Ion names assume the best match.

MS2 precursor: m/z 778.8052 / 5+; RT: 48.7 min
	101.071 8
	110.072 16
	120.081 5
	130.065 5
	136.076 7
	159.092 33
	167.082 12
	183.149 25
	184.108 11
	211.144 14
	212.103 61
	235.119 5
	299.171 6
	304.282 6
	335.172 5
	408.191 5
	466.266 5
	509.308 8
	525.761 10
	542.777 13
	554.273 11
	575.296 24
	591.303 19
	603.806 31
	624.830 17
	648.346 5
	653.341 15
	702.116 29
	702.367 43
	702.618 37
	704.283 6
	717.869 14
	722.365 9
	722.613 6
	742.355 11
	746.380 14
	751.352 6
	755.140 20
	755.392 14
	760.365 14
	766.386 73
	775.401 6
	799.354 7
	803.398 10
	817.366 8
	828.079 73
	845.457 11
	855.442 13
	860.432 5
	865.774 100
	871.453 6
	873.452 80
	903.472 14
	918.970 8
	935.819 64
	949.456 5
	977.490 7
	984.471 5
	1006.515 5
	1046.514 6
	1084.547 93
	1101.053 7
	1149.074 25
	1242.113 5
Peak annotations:
m/z 918.970: y15++
m/z 1149.074: y19++
m/z 766.386: y19+++
m/z 828.079: y21+++ +GQ
m/z 865.774: y22+++ +L
m/z 903.472: y23+++ +L
m/z 935.819: y24+++ +P
m/z 408.191: b3 +FPY
m/z 760.365: b7
m/z 873.452: b8 +L
m/z 1084.547: b10 +PN
m/z 742.355: b7-H2O
m/z 855.442: b8-H2O
m/z 845.457: a8
m/z 183.149: int LP-CO
m/z 184.108: int PN-CO
m/z 211.144: int LP
m/z 212.103: int PN
m/z 235.119: int PH
m/z 299.171: int LGQ
m/z 466.266: int PPGTL
m/z 509.308: int PLLGQ
m/z 101.071: imm. Q
m/z 110.072: imm. H
m/z 120.081: imm. F
m/z 136.076: imm. Y
Top candidate: FPYPPGTLPNPLLGQPPHEHEMLRHPVFGTPYPR with an M+1 precursor (fairly confident)
Formula: C183H266N48O45S | Protein: Arginine-glutamic acid dipeptide repeats protein (RERE, Q9P2R6) | Residues: 1468-1501 | Organism: Homo sapiens | Order taken from the database: F1-Y3, P4-T7, P9-N10, G14-Q15, P16-E19, H20-R34

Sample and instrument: In terms of species, the sample is from Homo sapiens. Sample details: strain: U2OS; material: cells; extract: SUMO-modified peptides enriched; method: Q Exactive HF, fractionated; fraction: fraction 6. The protease used was trypsin. Frag. method: HCD.